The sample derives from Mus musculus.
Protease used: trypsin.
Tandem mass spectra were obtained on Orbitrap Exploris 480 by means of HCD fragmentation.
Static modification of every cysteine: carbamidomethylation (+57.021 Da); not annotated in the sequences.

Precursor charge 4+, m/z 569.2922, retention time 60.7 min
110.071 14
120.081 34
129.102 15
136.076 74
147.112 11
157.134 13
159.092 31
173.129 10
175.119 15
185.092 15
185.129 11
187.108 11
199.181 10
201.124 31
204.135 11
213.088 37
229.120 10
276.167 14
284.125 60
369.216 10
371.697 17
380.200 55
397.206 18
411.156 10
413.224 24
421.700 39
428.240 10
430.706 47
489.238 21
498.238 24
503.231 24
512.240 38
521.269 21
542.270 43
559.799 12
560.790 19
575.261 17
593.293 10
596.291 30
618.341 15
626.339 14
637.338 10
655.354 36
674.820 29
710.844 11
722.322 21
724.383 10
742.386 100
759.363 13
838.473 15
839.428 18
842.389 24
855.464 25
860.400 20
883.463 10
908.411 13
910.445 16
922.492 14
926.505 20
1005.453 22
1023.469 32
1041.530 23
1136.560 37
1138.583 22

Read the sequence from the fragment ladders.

For precursor m/z 569.2922 and charge 4+: neutral mass 2273.140 Da.

Beginning at water plus a proton (19.018), read the y ions from the C-terminus:
y1 175.119: +156.101 = R
y2 276.167: +101.048 = T
y3 413.224: +137.057 = H
y4 542.270: +129.046 = E
y5 655.354: +113.084 = L/I
y6 742.386: +87.032 = S
y7 855.464: +113.078 = L/I
y8 926.505: +71.041 = A
y9 1041.530: +115.025 = D
y10 1138.583: +97.053 = P
Remainder from the last y ion to MH+: 1135.56 = a stretch that the mass alone does not identify

In the b series, reading runs from the N-terminus and begins at a proton (1.007):
b? 596.291: +595.284 = a stretch that the mass alone does not identify
b? 759.363: +163.072 = Y
b? 860.400: +101.037 = T
b? 1023.469: +163.069 = Y
b? 1136.560: +113.091 = L/I

So far the sequence reads [gap 595.284]YTYLPDALSLEHTR, with masses in place of the unread parts. I and L are not distinguished.

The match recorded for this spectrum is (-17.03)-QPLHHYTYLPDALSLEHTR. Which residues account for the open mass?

- (-17.03)-QPLHH: calculated 595.287, observed 595.284
Total: 2273.123 Da calculated, 2273.140 Da from the precursor.

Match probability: 90%
Peak assignments: 110.071: imm H | 136.076: imm Y | 157.134: internal AL-CO | 173.129: internal LS-CO | 175.119: y1 | 185.092: internal PD-CO | 185.129: internal AL | 201.124: internal LS | 213.088: internal PD | 276.167: y2 | 284.125: internal PDA | 371.697: y6²⁺ | 380.200: y10³⁺ | 397.206: internal LPDA | 413.224: y3 | 421.700: b7-H2O²⁺ | 428.240: y7²⁺ | 430.706: b7²⁺ | 489.238: internal YLPD | 503.231: b8-H2O²⁺ | 512.240: b8²⁺ | 521.269: y9²⁺ | 542.270: y4 | 560.790: y10-H2O²⁺ | 596.291: b5 | 626.339: y11²⁺ | 637.338: y5-H2O | 655.354: y5 | 674.820: b11²⁺ | 724.383: y6-H2O | 742.386: y6 | 759.363: b6 | 842.389: b7-H2O | 855.464: y7 | 860.400: b7 | 926.505: y8 | 1005.453: b8-H2O | 1023.469: b8 | 1041.530: y9 | 1136.560: b9 | 1138.583: y10